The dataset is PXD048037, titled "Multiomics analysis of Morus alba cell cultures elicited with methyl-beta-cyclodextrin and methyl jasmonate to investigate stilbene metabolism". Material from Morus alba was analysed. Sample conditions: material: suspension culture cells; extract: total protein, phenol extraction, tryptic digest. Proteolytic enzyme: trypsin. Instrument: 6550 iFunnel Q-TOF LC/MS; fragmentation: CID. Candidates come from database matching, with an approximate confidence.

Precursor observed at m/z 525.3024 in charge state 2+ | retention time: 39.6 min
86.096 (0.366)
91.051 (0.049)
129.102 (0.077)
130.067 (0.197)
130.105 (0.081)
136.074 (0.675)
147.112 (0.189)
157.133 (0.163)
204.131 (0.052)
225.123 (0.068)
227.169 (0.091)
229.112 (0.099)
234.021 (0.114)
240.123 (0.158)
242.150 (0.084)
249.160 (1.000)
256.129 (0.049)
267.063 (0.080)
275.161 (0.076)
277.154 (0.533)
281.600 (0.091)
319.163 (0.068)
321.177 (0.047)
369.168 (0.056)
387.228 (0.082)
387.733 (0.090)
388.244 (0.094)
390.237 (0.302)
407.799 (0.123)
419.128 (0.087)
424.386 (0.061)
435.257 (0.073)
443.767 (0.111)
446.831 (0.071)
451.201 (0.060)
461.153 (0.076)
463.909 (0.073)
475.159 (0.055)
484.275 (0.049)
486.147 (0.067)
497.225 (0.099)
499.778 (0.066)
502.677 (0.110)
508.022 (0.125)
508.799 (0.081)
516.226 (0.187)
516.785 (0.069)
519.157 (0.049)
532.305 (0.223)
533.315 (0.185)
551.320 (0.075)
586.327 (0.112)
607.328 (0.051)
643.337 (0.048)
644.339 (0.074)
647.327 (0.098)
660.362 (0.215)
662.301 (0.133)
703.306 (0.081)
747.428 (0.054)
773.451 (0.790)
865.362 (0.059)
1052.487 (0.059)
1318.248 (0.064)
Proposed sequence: YLLQSGLQK
Match probability: 99%
Modified residues: none
Chemical formula: C48H80N12O14
Calculated monoisotopic mass: 1048.5917 Da
Explained intensity: 54%
Bond coverage: 5 of 8
Assigned peaks:
| m/z | ion |
|---|---|
| 86.10 | imm L/I |
| 129.10 | y1-H2O |
| 136.07 | imm Y |
| 147.11 | y1 |
| 242.15 | internal-LQ |
| 249.16 | a2 |
| 277.15 | b2 |
| 387.23 | y7^2 |
| 390.24 | b3 |
| 435.26 | y8-NH3^2 |
| 443.77 | y8^2 |
| 516.79 | parent-NH3^2 |
| 532.31 | y5 |
| 643.34 | y6-NH3 |
| 644.34 | b6-H2O |
| 660.36 | y6 |
| 773.45 | y7 |